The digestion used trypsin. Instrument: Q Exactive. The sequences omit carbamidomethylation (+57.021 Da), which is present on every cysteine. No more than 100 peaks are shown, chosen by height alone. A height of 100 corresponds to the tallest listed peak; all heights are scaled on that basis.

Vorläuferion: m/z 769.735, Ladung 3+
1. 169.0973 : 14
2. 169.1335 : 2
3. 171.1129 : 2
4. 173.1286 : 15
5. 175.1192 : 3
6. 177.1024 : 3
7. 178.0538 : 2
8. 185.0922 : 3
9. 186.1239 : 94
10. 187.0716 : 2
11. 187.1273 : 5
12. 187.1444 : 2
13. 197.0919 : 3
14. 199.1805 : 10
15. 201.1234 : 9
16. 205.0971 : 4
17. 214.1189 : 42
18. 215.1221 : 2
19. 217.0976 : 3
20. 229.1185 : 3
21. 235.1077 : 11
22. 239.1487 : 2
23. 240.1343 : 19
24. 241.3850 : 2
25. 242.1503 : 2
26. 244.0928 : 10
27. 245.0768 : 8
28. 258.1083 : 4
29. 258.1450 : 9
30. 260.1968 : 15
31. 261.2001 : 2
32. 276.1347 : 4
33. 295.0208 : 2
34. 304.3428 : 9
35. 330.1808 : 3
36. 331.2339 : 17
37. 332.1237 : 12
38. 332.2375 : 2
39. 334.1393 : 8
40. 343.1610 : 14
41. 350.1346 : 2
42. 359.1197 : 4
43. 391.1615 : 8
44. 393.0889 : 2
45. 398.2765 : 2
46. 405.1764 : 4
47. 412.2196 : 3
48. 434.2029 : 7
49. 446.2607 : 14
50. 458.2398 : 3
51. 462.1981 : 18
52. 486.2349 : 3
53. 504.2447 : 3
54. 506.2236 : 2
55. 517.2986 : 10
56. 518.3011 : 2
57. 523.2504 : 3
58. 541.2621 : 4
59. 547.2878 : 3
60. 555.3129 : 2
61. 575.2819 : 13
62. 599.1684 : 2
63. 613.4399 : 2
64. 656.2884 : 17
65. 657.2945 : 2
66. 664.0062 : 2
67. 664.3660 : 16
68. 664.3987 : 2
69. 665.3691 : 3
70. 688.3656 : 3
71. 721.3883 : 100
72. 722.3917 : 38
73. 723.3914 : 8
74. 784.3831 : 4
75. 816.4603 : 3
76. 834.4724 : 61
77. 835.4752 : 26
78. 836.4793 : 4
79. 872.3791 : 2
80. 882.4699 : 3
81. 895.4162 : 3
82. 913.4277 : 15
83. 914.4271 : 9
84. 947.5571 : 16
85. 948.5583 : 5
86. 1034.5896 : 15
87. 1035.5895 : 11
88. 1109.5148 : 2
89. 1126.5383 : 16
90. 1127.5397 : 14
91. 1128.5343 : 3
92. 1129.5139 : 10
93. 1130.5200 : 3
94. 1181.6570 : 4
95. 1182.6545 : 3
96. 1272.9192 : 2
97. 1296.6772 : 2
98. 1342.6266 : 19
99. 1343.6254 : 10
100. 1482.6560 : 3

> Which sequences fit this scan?
NVEKPSLNEDFSILGFADAIK
Probability correct: 99%

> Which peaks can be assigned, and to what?
260.1968 -> y(2)+ | 331.2339 -> y(3)+ | 446.2607 -> y(4)+ | 517.2986 -> y(5)+ | 664.3660 -> y(6)+ | 721.3883 -> y(7)+ | 834.4724 -> y(8)+ | 947.5571 -> y(9)+ | 1034.5896 -> y(10)+ | 1181.6570 -> y(11)+ | 1296.6772 -> y(12)+ | 214.1189 -> b(2)+ | 343.1610 -> b(3)+ | 882.4699 -> b(8)+ | 1126.5383 -> b(10)+ | 816.4603 -> y(8)-H2O+ | 197.0919 -> b(2)-NH3+ | 1109.5148 -> b(10)-NH3+ | 1342.6266 -> b(12)-H2O+ | 186.1239 -> a(2)+ | 171.1129 -> int. LG | 173.1286 -> int. SL-CO | 177.1024 -> int. GF-CO | 185.0922 -> int. PS | 187.0716 -> int. AD | 201.1234 -> int. SL | 205.0971 -> int. GF | 217.0976 -> int. FS-H2O | 229.1185 -> int. VE | 235.1077 -> int. FS | 240.1343 -> int. EK-H2O | 244.0928 -> int. NE | 245.0768 -> int. ED | 258.1083 -> int. ADA | 258.1450 -> int. EK | 276.1347 -> int. GFA | 332.1237 -> int. DFS-H2O | 334.1393 -> int. FAD | 350.1346 -> int. DFS | 359.1197 -> int. NED | 391.1615 -> int. GFAD | 405.1764 -> int. FADA | 412.2196 -> int. PSLN | 541.2621 -> int. PSLNE | 656.2884 -> int. PSLNED | 187.1273 -> a(2)+ 13C | 215.1221 -> b(2)+ 13C | 261.2001 -> y(2)+ 13C | 332.2375 -> y(3)+ 13C | 518.3011 -> y(5)+ 13C | 657.2945 -> int. PSLNED 13C | 665.3691 -> y(6)+ 13C | 722.3917 -> y(7)+ 13C | 723.3914 -> y(7)+ 13C2 | 835.4752 -> y(8)+ 13C | 836.4793 -> y(8)+ 13C2 | 948.5583 -> y(9)+ 13C | 1035.5895 -> y(10)+ 13C | 1127.5397 -> b(10)+ 13C | 1128.5343 -> b(10)+ 13C2 | 1182.6545 -> y(11)+ 13C | 1343.6254 -> b(12)-H2O+ 13C

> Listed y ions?
y2, y3, y4, y5, y6, y7, y8, y9, y10, y11 and y12.

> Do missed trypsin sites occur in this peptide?
Count: 0.

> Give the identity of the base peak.
Assignment for m/z 721.3883: y(7)+, i.e. the last 7 residues (GFADAIK), charge 1+.